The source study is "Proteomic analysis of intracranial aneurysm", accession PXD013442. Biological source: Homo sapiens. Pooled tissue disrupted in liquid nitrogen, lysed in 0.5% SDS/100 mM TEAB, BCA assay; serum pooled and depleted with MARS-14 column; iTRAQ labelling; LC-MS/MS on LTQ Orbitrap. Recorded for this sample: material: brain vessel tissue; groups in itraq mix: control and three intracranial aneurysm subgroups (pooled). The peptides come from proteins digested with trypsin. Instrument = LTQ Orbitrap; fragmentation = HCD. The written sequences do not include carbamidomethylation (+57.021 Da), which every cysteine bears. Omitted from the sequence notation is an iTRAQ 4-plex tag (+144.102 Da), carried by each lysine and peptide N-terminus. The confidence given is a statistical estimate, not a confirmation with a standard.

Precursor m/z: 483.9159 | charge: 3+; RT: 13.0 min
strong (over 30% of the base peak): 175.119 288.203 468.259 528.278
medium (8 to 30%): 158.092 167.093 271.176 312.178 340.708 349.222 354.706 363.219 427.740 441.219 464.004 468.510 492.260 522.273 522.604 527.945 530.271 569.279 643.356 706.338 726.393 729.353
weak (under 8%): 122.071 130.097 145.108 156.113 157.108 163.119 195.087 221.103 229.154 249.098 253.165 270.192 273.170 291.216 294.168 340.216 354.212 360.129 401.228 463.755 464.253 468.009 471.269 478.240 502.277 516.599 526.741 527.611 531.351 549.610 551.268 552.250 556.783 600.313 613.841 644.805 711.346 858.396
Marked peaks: intact tag 145.108, y1-18 157.108, y1-17 158.092, y1 175.119, b1 273.170, y2-18 294.168, y2 312.178, b2 401.228, y3 441.219, prec-17(3+) 478.240, a3 502.277, b3 530.271, y4-18 551.268, y4-17 552.250, y4 569.279, b4 643.356, y5 706.338, b5-18 726.393
ID: QQELTHQEHR
Estimated probability: 99%
Chemical formula: C57[13C]3H96N21[15N]O20; Calculated monoisotopic mass: 1448.7242 Da; Precursor error: +1.1 ppm; Intensity explained: 30%; Cleavages seen: 9 of 9; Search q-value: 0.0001; Organism: Homo sapiens